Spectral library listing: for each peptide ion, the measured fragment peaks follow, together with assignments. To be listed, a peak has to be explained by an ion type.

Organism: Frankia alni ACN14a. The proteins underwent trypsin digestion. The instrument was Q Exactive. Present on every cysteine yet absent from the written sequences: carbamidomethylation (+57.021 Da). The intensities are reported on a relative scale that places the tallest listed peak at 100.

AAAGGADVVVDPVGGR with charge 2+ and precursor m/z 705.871
115.087 6 a2
143.082 19 b2
175.119 3 y1
186.087 7 int. AGG
200.103 4 int. AAG
214.119 6 b3
232.140 2 y2
243.144 2 a4
244.093 3 int. GAD
257.125 10 int. AAGG
271.141 3 b4
289.162 6 y3
300.166 6 a5
301.114 11 int. GGAD
314.171 1 int. DVV
328.161 12 b5
343.161 2 int. GADV
371.204 5 y4-NH3
381.189 2 b6-H2O
399.198 5 b6
485.283 100 y5
496.212 4 b7-H2O
514.223 9 b7
585.296 3 a8
595.284 4 b8-H2O
600.310 19 y6
613.293 7 b8
699.379 33 y7
712.364 3 b9
798.447 49 y8
897.515 21 y9
1012.543 29 y10
1083.580 8 y11
1140.604 9 y12
1197.619 11 y13
Assignment confidence: confident, 99%

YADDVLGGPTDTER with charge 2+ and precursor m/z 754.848
136.076 40 Y immonium
171.113 2 int. LG
175.119 31 y1
187.107 2 int. DV-CO
207.113 22 a2
215.102 4 int. DV
235.108 23 b2
302.098 11 int. ADD
330.129 12 int. DDV
350.134 11 b3
401.167 9 int. ADDV
405.208 15 y3
447.154 3 b4-H2O
465.162 25 b4
520.237 2 y4
536.236 18 a5
564.228 7 b5
718.338 16 y6
775.358 26 y7
815.357 4 y8-NH3
832.378 100 y8
945.464 75 y9
1044.520 13 y10
1159.548 5 y11
1274.571 12 y12
1345.615 2 y13
Assignment confidence: confident, 99%